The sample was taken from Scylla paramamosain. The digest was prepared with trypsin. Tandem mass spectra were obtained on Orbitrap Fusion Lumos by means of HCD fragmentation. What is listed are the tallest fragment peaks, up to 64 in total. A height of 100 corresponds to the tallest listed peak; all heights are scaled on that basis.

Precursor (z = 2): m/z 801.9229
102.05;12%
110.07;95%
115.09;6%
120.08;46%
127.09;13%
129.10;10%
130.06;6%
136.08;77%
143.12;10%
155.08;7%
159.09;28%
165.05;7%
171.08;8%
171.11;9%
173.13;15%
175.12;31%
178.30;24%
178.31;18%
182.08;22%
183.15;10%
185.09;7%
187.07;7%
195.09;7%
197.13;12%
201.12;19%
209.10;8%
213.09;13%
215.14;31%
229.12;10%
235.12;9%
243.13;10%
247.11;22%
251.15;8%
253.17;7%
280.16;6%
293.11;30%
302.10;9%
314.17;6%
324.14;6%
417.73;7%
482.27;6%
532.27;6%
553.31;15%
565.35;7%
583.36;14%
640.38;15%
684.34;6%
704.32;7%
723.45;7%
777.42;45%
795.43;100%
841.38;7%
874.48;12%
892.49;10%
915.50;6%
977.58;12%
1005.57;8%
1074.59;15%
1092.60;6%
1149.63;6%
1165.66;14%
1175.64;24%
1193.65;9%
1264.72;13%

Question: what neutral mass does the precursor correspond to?
From (m/z − 1.00728) × 2 we get 1601.831 Da.

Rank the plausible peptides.
EIALRPDPLSTVEY
Conf.: 99%
Lower-ranked matches: none

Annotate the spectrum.
102.05 a1; 136.08 imm. Y; 173.13 internal-LS-CO; 182.08 y1; 185.09 internal-PD-CO; 201.12 internal-LS; 213.09 internal-PD; 215.14 a2; 229.12 internal-VE; 243.13 b2; 293.11 y2-H2O; 314.17 b3; 482.27 internal-LRPD; 565.35 b5-H2O; 583.36 b5; 777.42 b7-H2O; 795.43 b7; 874.48 b8-H2O; 892.49 b8; 977.58 a9; 1005.57 b9; 1074.59 b10-H2O; 1092.60 b10; 1165.66 a11; 1175.64 b11-H2O; 1193.65 b11